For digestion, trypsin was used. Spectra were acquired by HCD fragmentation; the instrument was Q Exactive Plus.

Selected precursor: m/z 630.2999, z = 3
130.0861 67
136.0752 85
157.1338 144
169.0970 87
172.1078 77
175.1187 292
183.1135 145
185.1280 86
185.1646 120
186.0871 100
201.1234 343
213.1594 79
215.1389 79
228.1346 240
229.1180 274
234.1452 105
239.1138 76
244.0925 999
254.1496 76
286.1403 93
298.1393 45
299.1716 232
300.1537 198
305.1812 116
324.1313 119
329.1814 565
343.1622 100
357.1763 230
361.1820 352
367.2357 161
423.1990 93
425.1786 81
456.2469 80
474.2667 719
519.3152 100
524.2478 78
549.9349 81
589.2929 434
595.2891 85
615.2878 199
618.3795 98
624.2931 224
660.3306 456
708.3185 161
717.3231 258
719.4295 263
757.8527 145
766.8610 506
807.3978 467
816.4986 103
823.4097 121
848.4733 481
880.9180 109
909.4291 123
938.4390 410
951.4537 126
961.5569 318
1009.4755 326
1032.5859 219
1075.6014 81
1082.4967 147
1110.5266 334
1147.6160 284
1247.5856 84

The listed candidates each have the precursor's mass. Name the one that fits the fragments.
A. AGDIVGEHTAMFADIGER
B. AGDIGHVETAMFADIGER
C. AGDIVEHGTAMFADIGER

Select A (AGDIVGEHTAMFADIGER). In terms of matched b and y ions, the counts are 23 for A, 19 for B and 21 for C.

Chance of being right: 0.99
Peak annotations: 244.0925 [b3], 474.2667 [y4], 329.1814 [a4], 766.8610 [y14^2], 807.3978 [y7], 660.3306 [y6], 589.2929 [y5], 938.4390 [y8], 361.1820 [y3], 201.1234 [internal-DI-CO], 1110.5266 [y10], 1009.4755 [y9], 175.1187 [y1], 229.1180 [internal-DI], 717.3231 [y13^2], 357.1763 [b4], 624.2931 [y11^2], 615.2878 [b12^2], 300.1537 [internal-ADI], 708.3185 [b14^2], 1082.4967 [b11], 757.8527 [y14-H2O^2], 951.4537 [b10], 909.4291 [y17^2], 823.4097 [y15^2], 185.1646 [internal-IV-CO], 324.1313 [internal-GEH], 880.9180 [y16^2], 286.1403 [internal-GDI], 423.1990 [internal-VGEH], 1247.5856 [y11], 425.1786 [internal-GEHT], 456.2469 [b5], 213.1594 [internal-IV], 239.1138 [internal-HT]